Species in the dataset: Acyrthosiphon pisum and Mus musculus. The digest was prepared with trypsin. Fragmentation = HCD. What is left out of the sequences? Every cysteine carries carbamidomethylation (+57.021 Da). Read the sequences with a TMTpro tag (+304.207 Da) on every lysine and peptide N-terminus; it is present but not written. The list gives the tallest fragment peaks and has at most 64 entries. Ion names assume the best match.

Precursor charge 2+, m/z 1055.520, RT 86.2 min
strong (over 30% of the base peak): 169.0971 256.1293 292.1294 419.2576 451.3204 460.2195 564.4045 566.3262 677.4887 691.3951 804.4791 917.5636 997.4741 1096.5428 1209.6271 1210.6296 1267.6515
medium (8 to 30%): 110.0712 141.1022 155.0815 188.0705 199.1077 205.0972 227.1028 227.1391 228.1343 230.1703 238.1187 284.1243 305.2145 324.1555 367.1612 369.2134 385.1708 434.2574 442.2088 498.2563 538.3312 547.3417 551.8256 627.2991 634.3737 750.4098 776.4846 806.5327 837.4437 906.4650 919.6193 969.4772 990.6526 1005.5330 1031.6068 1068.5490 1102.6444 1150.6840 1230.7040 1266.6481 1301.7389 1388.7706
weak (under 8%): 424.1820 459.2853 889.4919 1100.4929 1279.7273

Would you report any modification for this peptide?
None.

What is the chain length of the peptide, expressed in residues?
17 residues long.

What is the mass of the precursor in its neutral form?
The value is 2109.025 Da, the product of (m/z − 1.00728) and 2.

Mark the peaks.
205.0972 → y1 +W
292.1294 → y2 +S
460.2195 → y4 +PA
419.2576 → b1 +N
566.3262 → b2 +F
750.4098 → b4 +PS
837.4437 → b5 +S
997.4741 → b6 +C
1096.5428 → b7 +V
1209.6271 → b8 +L
1266.6481 → b9 +G
442.2088 → y4-H2O
538.3312 → a2
969.4772 → a6
1068.5490 → a7
238.1187 → int GTP-H2O
256.1293 → int GTP
284.1243 → int GPE
385.1708 → int PEGT
305.2145 → cleaved tag
1210.6296 → b8 isotope
1267.6515 → b9 isotope

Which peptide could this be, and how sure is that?
NFPSSCVLGPEGTPASW
Match probability: 0.99